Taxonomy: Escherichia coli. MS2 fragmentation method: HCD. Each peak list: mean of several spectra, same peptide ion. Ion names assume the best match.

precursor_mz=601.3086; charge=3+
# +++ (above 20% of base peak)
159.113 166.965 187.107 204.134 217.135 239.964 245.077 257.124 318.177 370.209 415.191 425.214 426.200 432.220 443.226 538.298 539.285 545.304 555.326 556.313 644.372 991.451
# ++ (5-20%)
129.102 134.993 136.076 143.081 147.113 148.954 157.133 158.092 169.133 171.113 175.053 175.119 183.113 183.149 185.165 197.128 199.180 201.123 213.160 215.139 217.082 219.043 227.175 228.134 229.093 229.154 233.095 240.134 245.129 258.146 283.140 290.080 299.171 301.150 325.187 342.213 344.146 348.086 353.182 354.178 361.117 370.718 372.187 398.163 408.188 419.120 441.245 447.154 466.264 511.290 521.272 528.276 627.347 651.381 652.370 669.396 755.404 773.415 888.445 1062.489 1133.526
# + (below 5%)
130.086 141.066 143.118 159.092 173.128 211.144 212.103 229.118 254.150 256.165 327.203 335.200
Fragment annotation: 147.11 (y1 +K); 204.13 (y2 +G); 318.18 (y3 +N); 432.22 (y4 +N); 545.30 (y5 +L); 644.37 (y6 +V); 773.42 (y7 +E); 888.45 (y8 +D); 991.45 (y9 +C); 1062.49 (y10 +A); 1133.53 (y11 +A); 187.11 (b2 +SV); 258.15 (b3 +A); 372.19 (b4 +N); 443.23 (b5 +A); 556.31 (b6 +I); 669.40 (b7 +I); 129.10 (y1-18); 130.09 (y1-17); 301.15 (y3-17); 415.19 (y4-17); 528.28 (y5-17); 627.35 (y6-17); 755.40 (y7-18); 240.13 (b3-18); 354.18 (b4-18); 425.21 (b5-18); 426.20 (b5-17); 538.30 (b6-18); 539.29 (b6-17); 651.38 (b7-18); 652.37 (b7-17); 159.11 (a2); 143.08 (int AA); 143.12 (int VA-28); 171.11 (int VA); 175.05 (int AC); 185.17 (int VL-28); 199.18 (int II-28); 201.12 (int EV-28); 213.16 (int VL); 217.08 (int DE-28); 219.04 (int CD); 227.18 (int II); 228.13 (int LN); 229.09 (int NN); 229.12 (int EV); 245.08 (int DE); 256.17 (int IAA); 257.12 (int ANA); 290.08 (int ACD); 299.17 (int NAI); 327.20 (int VLN); 344.15 (int DEV); 348.09 (int CDE); 361.12 (int AACD); 370.21 (int ANAI); 419.12 (int ACDE); 441.25 (int VLNN); 447.15 (int CDEV)
Sequence: SVANAIIAACDEVLNNGK - 0.99
Modified residues: none
Calculated monoisotopic mass: 1800.9040 Da
Intensity explained: 74%
Backbone bonds with an ion: 16 of 17
Protein: Aspartate ammonia-lyase (aspA, P0AC38)
Species: Escherichia coli